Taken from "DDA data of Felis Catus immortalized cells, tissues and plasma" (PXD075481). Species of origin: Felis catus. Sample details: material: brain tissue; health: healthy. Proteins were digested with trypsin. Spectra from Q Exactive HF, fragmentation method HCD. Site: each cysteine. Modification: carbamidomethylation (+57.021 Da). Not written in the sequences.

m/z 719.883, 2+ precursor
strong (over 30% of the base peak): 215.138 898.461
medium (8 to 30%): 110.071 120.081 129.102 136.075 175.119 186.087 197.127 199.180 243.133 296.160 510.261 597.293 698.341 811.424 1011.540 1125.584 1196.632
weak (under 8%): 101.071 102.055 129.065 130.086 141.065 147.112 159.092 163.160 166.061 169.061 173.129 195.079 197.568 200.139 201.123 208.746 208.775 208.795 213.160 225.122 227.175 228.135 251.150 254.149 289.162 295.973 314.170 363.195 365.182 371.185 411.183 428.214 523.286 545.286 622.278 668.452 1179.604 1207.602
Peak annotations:
175.119  y1 +R
363.195  y3 +ST
510.261  y4 +F
597.293  y5 +S
698.341  y6 +T
811.424  y7 +I
898.461  y8 +S
1011.540  y9 +I
1125.584  y10 +N
1196.632  y11 +A
243.133  b2 +EI
314.170  b3 +A
428.214  b4 +N
1179.604  y11-NH3
225.122  b2-H2O
296.160  b3-H2O
411.183  b4-NH3
523.286  b5-H2O
102.055  a1
215.138  a2
173.129  int. IS-CO
186.087  int. AN
200.139  int. NI-CO
201.123  int. IS
228.135  int. NI
120.081  immonium F
Peptide call: EIANISITSFSTR
Confidence: 0.99
Alternative assignments: none in contention
Chemical formula: C62H103N17O22
Calculated mass: 1437.7464 Da
Share of listed intensity explained: 69%
Backbone bonds with an ion: 10 of 12
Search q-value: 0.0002
Protein: NIF3-like protein 1 (NIF3L1, A0ABI7ZZB8)
Location: 187-199
Organism: Felis catus